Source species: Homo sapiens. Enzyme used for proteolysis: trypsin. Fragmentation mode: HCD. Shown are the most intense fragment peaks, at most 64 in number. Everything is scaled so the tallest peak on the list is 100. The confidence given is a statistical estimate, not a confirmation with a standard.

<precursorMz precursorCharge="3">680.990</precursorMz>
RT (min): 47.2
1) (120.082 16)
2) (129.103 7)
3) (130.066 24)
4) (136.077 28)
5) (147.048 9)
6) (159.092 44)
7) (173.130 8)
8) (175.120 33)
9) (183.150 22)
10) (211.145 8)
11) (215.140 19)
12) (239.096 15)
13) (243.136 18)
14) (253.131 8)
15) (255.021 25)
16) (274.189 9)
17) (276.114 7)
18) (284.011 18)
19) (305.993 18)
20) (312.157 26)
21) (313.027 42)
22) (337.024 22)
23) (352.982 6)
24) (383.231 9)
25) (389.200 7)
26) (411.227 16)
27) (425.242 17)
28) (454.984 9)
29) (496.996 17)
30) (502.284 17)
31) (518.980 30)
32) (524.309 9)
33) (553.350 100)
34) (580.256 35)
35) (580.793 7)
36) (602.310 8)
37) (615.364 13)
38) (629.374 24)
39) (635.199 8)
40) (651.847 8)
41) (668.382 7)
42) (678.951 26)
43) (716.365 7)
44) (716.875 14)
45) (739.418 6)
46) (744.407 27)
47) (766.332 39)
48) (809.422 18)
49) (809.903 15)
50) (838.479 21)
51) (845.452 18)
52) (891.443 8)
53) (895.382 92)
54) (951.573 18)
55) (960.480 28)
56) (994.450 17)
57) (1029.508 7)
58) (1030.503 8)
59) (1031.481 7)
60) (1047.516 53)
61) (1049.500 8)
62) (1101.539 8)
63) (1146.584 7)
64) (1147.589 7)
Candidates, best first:
#1 REMYWEVSDTDQNLVR - 99%
Molecular formula: C87H133N25O30S
Calculated mass: 2039.9371 Da
Matched intensity: 39%
Cleavages seen: 10 of 15
Protein match: PiggyBac transposable element-derived protein 1 (PGBD1, Q96JS3)
Stretches of unproven order: R1-Y4, Q12-L14
Peak labels:
1) (120.082 16) [?]
2) (129.103 7) [?]
3) (130.066 24) [?]
4) (136.077 28) [immonium Y]
5) (147.048 9) [?]
6) (159.092 44) [immonium W]
7) (173.130 8) [?]
8) (175.120 33) [y1]
9) (183.150 22) [?]
10) (211.145 8) [?]
11) (215.140 19) [?]
12) (239.096 15) [?]
13) (243.136 18) [?]
14) (253.131 8) [?]
15) (255.021 25) [?]
16) (274.189 9) [y2]
17) (276.114 7) [?]
18) (284.011 18) [?]
19) (305.993 18) [?]
20) (312.157 26) [?]
21) (313.027 42) [?]
22) (337.024 22) [?]
23) (352.982 6) [?]
24) (383.231 9) [?]
25) (389.200 7) [a3]
26) (411.227 16) [?]
27) (425.242 17) [?]
28) (454.984 9) [?]
29) (496.996 17) [?]
30) (502.284 17) [?]
31) (518.980 30) [?]
32) (524.309 9) [?]
33) (553.350 100) [?]
34) (580.256 35) [b4]
35) (580.793 7) [?]
36) (602.310 8) [?]
37) (615.364 13) [?]
38) (629.374 24) [y5]
39) (635.199 8) [?]
40) (651.847 8) [?]
41) (668.382 7) [?]
42) (678.951 26) [?]
43) (716.365 7) [?]
44) (716.875 14) [?]
45) (739.418 6) [?]
46) (744.407 27) [y6]
47) (766.332 39) [b5]
48) (809.422 18) [?]
49) (809.903 15) [?]
50) (838.479 21) [?]
51) (845.452 18) [y7]
52) (891.443 8) [?]
53) (895.382 92) [b6]
54) (951.573 18) [?]
55) (960.480 28) [y8]
56) (994.450 17) [b7]
57) (1029.508 7) [y9-H2O]
58) (1030.503 8) [y9-H2O isotope]
59) (1031.481 7) [?]
60) (1047.516 53) [y9]
61) (1049.500 8) [?]
62) (1101.539 8) [?]
63) (1146.584 7) [y10]
64) (1147.589 7) [y10 isotope]